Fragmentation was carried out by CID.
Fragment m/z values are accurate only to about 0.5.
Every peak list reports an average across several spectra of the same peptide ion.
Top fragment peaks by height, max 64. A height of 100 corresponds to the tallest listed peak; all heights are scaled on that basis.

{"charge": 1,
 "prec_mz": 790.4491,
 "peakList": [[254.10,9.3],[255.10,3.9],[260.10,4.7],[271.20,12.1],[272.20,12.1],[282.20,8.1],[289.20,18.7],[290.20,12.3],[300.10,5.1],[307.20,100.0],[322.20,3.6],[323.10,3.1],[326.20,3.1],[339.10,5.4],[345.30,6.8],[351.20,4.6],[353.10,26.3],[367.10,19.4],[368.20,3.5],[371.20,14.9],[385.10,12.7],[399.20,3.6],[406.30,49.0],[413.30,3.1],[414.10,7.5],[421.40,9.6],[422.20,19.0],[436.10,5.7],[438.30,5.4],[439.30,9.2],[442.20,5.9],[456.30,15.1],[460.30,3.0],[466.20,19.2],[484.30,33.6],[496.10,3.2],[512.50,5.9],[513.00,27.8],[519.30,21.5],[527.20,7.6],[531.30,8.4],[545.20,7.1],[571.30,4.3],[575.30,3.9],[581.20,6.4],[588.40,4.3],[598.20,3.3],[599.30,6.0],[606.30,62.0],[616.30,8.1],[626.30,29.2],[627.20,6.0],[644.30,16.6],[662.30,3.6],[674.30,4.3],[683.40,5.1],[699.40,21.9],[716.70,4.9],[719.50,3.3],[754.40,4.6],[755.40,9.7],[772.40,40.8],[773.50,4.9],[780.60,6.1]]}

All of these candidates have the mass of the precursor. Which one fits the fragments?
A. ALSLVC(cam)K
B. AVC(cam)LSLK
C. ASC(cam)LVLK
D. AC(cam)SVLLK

Answer A: ALSLVC(cam)K.

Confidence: near certain, 99%
Ions assigned: 307.20 y2+, 406.30 y3+, 519.30 y4+, 606.30 y5+, 272.20 b3+, 484.30 b5+, 644.30 b6+, 289.20 y2-H2O+, 466.20 b5-H2O+, 626.30 b6-H2O+, 456.30 a5+, 616.30 a6+, 772.40 parent-H2O+, 627.20 b6-H2O+ isotope